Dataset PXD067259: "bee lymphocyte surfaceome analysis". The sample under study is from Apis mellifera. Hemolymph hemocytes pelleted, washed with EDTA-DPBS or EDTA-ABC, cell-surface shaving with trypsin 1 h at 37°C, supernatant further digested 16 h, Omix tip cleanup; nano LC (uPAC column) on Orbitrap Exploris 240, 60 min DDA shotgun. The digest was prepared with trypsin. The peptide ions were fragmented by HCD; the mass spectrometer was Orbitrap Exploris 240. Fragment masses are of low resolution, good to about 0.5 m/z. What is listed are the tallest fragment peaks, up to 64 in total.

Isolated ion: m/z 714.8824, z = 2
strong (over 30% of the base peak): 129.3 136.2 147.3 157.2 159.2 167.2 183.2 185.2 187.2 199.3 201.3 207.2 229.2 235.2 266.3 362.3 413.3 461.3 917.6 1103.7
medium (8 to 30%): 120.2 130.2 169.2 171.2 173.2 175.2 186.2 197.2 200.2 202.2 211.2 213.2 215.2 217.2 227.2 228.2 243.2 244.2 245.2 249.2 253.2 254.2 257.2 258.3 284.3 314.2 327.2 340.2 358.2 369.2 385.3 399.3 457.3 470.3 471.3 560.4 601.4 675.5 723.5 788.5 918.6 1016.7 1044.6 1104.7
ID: DLPSVELDVVSQK
Assignment confidence: 0.99
Could also be: none
Calculated mass: 1427.7508 Da
Backbone bonds with an ion: 10 of 12
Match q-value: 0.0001
Protein match: Constitutive coactivator of PPAR-gamma-like protein 1 (LOC413912, A0A7M7GS52)
Residues: 286-298
Protein's organism: Apis mellifera
Precursor neutral mass: 1427.750 Da
Order not fixed by the main ion series: D1-L2, S11-Q12
Peak assignments: 201.3 [a2]; 362.3 [y3]; 147.3 [y1]; 229.2 [b2]; 129.3 [y1-H2O]; 917.6 [y8]; 413.3 [b4]; 1103.7 [y10]; 461.3 [y4]; 258.3 [y2-NH3]; 675.5 [y6]; 788.5 [y7]; 257.2 [y2-H2O]; 385.3 [a4]; 560.4 [y5]; 1104.7 [y10 isotope]; 211.2 [b2-H2O]; 918.6 [y8 isotope]; 1016.7 [y9]